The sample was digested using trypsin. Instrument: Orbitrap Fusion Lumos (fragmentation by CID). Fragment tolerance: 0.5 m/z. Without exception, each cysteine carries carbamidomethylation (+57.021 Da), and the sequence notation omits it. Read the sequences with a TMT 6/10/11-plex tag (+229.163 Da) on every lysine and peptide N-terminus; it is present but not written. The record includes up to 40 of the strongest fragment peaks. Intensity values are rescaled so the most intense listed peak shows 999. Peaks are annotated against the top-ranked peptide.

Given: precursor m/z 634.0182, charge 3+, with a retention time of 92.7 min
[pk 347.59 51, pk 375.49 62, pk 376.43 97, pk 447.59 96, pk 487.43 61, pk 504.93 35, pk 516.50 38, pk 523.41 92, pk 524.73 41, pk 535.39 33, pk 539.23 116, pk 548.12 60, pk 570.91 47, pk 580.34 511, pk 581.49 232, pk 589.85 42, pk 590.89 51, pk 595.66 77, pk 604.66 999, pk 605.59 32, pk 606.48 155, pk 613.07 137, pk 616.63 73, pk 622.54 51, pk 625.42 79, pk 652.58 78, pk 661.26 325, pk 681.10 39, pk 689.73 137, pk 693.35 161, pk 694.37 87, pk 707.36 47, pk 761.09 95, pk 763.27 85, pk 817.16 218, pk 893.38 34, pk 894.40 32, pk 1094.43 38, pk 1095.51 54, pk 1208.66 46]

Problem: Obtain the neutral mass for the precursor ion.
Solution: Mass (neutral) 1899.033 Da, computed as (m/z − 1.00728) × 3.

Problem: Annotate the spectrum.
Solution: y1 = 376.43, y2 = 523.41, y3 = 580.34, y4 = 693.35, b4 = 707.36, b5 = 893.38, b5^2 = 447.59, b7 = 1094.43, b7^2 = 548.12, b8^2 = 604.66, b9^2 = 661.26, b10^2 = 689.73, b11^2 = 763.27, a3 = 516.50, b7-H2O^2 or b7-NH3^2 = 539.23, y3 M+1 = 581.49, y4 M+1 = 694.37

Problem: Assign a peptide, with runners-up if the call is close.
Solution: SLNYWSNLLGM[Oxidation]K
Confidence: confident
Not ruled out: none close

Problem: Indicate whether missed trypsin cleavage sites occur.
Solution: No missed cleavages.

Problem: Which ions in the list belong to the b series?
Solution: b4, b5, b7, b8, b9, b10 and b11.